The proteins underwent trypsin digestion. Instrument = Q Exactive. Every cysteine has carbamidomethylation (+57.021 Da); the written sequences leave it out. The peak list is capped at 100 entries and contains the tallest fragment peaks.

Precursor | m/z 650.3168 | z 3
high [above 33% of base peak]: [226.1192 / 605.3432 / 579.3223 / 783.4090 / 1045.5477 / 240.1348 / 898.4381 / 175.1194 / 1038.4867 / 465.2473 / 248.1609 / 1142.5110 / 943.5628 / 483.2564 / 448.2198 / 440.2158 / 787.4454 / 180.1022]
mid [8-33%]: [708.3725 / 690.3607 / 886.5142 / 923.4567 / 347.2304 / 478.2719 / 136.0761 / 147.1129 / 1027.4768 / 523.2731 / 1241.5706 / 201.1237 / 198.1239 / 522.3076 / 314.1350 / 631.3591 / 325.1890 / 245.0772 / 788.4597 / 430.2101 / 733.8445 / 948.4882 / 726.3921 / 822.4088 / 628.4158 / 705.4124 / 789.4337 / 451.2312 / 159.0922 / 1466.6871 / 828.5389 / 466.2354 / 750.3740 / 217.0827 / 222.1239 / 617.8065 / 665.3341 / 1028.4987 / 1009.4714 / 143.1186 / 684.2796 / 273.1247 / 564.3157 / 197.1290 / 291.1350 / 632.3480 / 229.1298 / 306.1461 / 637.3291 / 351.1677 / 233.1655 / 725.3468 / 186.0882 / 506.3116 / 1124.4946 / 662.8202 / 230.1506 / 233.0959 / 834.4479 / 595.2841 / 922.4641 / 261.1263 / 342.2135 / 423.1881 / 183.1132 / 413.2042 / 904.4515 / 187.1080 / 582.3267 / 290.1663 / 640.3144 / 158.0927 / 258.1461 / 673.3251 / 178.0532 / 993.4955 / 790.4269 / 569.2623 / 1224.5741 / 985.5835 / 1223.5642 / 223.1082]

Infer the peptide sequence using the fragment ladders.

Given a precursor m/z of 650.3168 and a charge of 3+, the neutral mass equals 1947.929 Da.

Start at 19.018 (water plus a proton) and follow the y series from the C-terminus:
y1 147.1129: +128.0951 = K
y2 248.1609: +101.0480 = T
y3 347.2304: +99.0695 = V
y4 478.2719: +131.0415 = M
y5 579.3223: +101.0504 = T
y6 726.3921: +147.0698 = F
y7 783.4090: +57.0169 = G
y8 898.4381: +115.0291 = D
y9 1027.4768: +129.0387 = E
y10 1142.5110: +115.0342 = D
y11 1241.5706: +99.0596 = V
y13 1466.6871: +225.1165 = a mass that would fit P + Q
From the final y ion to the whole peptide (MH+): 482.25 = a stretch of undetermined residues

b-ion ladder, read starting at the N-terminus, from a single proton (1.007):
b2 258.1461: +257.1388 = a mass that would fit E + K, or R + T
b4 483.2564: +225.1103 = a mass that would fit P + Q
b6 708.3725: +225.1161 = a mass that would fit P + Q
b8 922.4641: +214.0916 = a mass that would fit D + V
b ion 1223.5642: +301.1001 = a mass that would fit D + W

Together the steps give <gap 257.1388><gap 225.1103><gap 225.1161>VDEDGFTMVTK, with each open stretch written as its mass.

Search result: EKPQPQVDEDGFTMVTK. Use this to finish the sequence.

257.1388 = EK (calculated 257.138)
225.1103 = PQ (calculated 225.111)
225.1161 = PQ (calculated 225.111)
Peptide mass: 1947.925 Da (calculated).

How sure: 99%
What each peak is: y5 at 579.3223; y7 at 783.4090; b2-H2O at 240.1348; y8 at 898.4381; b4-H2O at 465.2473; y2 at 248.1609; y10 at 1142.5110; b4 at 483.2564; int. PQVD at 440.2158; b6 at 708.3725; b6-H2O at 690.3607; y3 at 347.2304; y4 at 478.2719; y1 at 147.1129; y9 at 1027.4768; y11 at 1241.5706; int. PQV at 325.1890; y13^2 at 733.8445; y6 at 726.3921; b7-H2O at 789.4337; int. PQPQ at 451.2312; y13 at 1466.6871; b4-NH3 at 466.2354; y9-H2O at 1009.4714; int. GFT at 306.1461; y10-H2O at 1124.4946; a2 at 230.1506; b8 at 922.4641; b8-H2O at 904.4515; y5^2 at 290.1663; b2 at 258.1461; int. PQVDE at 569.2623; b11 13C at 1224.5741; b11 at 1223.5642